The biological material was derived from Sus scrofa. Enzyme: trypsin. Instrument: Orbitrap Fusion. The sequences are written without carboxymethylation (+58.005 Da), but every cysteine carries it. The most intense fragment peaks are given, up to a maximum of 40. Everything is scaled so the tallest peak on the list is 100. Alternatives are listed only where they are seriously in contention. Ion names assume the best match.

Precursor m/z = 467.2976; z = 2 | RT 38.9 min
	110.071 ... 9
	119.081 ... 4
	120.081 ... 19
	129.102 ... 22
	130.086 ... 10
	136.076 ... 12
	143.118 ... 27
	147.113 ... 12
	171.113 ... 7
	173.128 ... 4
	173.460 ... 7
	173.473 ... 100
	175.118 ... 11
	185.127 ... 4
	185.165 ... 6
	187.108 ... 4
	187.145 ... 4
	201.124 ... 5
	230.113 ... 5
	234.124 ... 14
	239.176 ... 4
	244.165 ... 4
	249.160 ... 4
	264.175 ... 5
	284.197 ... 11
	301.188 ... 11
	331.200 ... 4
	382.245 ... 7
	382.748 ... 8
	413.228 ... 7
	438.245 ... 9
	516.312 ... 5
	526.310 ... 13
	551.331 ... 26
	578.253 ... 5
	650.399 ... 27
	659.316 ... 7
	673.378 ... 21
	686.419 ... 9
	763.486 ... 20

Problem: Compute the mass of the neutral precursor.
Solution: 932.581 Da, the result of (m/z minus 1.00728) times 2.

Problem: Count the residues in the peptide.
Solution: Number of residues: 9.

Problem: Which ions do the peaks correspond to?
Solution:
110.071: immonium H
129.102: y1-H2O
130.086: y1-NH3
143.118: a2
147.113: y1
171.113: b2
244.165: y2
284.197: b3
301.188: y3
382.245: y7 2+
438.245: y4
551.331: y5
650.399: y6
763.486: y7

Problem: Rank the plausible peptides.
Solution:
1. GLLVLHGPK 0.99

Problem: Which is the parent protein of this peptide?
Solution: Cytochrome P450 4B1 (A0A8D0W4K3), residues 125 to 133 (other genes whose proteins hold it: 21).

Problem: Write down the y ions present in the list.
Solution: y1, y2, y3, y4, y5, y6 and y7.

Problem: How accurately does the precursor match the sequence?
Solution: The deviation from the calculated m/z of 467.2976 is -0.1 ppm.